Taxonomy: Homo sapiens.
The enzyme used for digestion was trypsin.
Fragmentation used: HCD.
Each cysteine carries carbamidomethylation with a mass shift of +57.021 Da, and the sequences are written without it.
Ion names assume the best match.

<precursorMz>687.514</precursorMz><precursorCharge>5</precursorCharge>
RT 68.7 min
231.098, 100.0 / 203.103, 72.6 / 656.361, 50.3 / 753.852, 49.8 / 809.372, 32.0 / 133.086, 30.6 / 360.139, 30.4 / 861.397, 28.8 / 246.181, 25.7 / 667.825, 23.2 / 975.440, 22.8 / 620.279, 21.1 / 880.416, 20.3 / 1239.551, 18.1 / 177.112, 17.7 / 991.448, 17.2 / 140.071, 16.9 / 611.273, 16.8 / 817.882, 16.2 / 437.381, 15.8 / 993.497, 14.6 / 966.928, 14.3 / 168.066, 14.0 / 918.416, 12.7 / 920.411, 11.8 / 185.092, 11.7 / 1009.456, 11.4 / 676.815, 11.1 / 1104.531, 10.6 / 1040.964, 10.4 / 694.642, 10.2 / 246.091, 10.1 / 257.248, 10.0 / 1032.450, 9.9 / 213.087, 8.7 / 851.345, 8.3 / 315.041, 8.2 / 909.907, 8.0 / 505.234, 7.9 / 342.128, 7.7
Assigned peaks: y2 246.181 | y6 656.361 | y12++ 667.825 | y14++ 753.852 | y15++ 817.882 | y16++ 861.397 | y17++ 918.416 | y18++ 975.440 | y19++ 1040.964 | b2 231.098 | b3 360.139 | b12 1239.551 | b12++ 620.279 | b13++ 676.815 | y15-NH3++ 809.372 | y17-NH3++ 909.907 | y18-NH3++ 966.928 | y19-NH3++ 1032.450 | b2-H2O 213.087 | b3-H2O 342.128 | b12-H2O++ 611.273 | a2 203.103 | internal PS 185.092 | internal MN 246.091
Top candidate: TEEPTVHSSEAAIMNNSQGDGEHFAHPPSEVK at M+1 0.90
Intensity explained: 73%
Protein match: Cilia- and flagella-associated protein 36 (CFAP36, Q96G28)
Measured neutral mass: 3432.534 Da (M+1 peak)